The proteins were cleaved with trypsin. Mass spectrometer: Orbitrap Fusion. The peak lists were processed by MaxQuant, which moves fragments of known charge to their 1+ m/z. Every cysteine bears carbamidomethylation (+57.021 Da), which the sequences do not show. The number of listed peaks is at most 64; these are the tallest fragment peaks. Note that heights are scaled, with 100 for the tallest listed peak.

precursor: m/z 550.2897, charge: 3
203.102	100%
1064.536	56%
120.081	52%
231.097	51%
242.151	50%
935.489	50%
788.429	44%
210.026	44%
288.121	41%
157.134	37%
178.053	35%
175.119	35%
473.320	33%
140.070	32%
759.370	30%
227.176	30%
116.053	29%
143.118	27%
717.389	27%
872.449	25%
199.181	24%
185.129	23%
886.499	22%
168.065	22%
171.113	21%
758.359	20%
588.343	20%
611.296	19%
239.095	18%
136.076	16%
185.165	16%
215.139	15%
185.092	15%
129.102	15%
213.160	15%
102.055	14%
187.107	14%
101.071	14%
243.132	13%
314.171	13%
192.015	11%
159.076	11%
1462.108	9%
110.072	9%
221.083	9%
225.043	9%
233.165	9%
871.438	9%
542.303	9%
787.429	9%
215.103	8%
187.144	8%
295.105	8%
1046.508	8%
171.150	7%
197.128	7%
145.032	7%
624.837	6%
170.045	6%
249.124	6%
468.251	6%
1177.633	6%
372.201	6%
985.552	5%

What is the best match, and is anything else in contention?
TEGLAIEFAEDGIKR
ID confidence: 99%

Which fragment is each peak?
175.119	y1
473.320	y4
588.343	y5
717.389	y6
788.429	y7
935.489	y8
468.251	y8^2
1064.536	y9
1177.633	y10
624.837	y11^2
231.097	b2
288.121	b3
203.102	a2
242.151	internal GLA
314.171	internal AIE
102.055	imm. E
120.081	imm. F

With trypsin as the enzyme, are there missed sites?
Count: 1. Location: after K14.